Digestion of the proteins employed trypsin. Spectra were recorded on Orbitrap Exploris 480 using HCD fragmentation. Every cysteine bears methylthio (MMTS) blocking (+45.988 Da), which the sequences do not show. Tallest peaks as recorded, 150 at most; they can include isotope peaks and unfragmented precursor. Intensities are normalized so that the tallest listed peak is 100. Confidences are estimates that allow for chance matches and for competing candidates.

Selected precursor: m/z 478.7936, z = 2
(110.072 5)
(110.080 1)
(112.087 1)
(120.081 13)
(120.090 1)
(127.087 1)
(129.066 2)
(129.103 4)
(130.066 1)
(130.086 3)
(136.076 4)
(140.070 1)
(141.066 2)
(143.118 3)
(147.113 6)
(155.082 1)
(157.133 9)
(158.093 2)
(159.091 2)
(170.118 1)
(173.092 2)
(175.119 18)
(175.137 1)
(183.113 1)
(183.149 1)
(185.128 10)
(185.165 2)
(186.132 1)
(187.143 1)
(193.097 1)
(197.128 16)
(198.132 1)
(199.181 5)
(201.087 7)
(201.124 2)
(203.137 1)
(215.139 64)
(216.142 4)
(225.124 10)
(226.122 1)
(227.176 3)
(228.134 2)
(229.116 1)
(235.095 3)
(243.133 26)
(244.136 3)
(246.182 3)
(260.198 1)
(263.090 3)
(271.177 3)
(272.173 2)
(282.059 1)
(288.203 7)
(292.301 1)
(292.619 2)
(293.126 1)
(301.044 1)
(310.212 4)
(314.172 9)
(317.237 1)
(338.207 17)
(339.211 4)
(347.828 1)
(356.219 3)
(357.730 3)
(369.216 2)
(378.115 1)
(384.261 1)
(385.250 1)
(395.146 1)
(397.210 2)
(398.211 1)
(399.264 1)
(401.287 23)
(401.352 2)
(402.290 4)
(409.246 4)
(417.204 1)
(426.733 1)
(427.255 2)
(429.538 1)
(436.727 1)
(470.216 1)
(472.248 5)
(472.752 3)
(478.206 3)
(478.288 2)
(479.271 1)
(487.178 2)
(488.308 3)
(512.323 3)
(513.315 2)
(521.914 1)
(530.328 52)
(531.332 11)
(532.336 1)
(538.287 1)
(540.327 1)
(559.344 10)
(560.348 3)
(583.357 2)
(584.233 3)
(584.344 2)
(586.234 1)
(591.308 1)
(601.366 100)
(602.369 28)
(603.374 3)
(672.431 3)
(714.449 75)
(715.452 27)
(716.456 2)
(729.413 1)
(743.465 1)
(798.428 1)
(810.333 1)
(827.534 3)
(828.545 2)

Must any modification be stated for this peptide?
No, none.

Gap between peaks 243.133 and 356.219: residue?
The difference is 113.086, which corresponds to leucine or isoleucine (L/I), residue mass 113.084.

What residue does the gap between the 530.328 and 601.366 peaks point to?
The gap is 71.038, which matches alanine (A), residue mass 71.037.

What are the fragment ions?
601.366 [y5], 714.449 [y6], 215.139 [a2], 530.328 [y4], 602.369 [y5 isotope], 715.452 [y6 isotope], 243.133 [b2], 401.287 [y3], 175.119 [y1], 338.207 [b3-H2O], 531.332 [y4 isotope], 185.128 [int LA], 225.124 [b2-H2O], 157.133 [int LA-CO], 314.172 [int LAE], 201.087 [int AE], 288.203 [y2], 199.181 [int LL-CO], 216.142 [a2 isotope], 402.290 [y3 isotope], 409.246 [b4-H2O], 339.211 [b3-H2O isotope], 271.177 [y2-NH3], 512.323 [y4-H2O], 603.374 [y5 2nd isotope], 227.176 [int LL], 244.136 [b2 isotope], 356.219 [b3], 357.730 [y6++], 827.534 [y7], 716.456 [y6 2nd isotope], 583.357 [y5-H2O], 427.255 [b4], 173.092 [int AE-CO], 584.344 [y5-NH3], 158.093 [y1-NH3], 112.087 [Imm-R-NH3], 532.336 [y4 2nd isotope], 186.132 [int LA isotope], 538.287 [b5-H2O], 384.261 [y3-NH3]

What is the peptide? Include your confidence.
ELLAELLR
P(correct): 0.99

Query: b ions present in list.
b2, b3 and b4.

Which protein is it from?
FAST kinase domain-containing protein 4 (Tbrg4, Q5M9G9), residues 200 to 207.

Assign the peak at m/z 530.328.
m/z 530.328 represents y4, namely the last 4 residues (ELLR), charge 1+.

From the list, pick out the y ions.
y1, y2, y3, y4, y5, y6 and y7.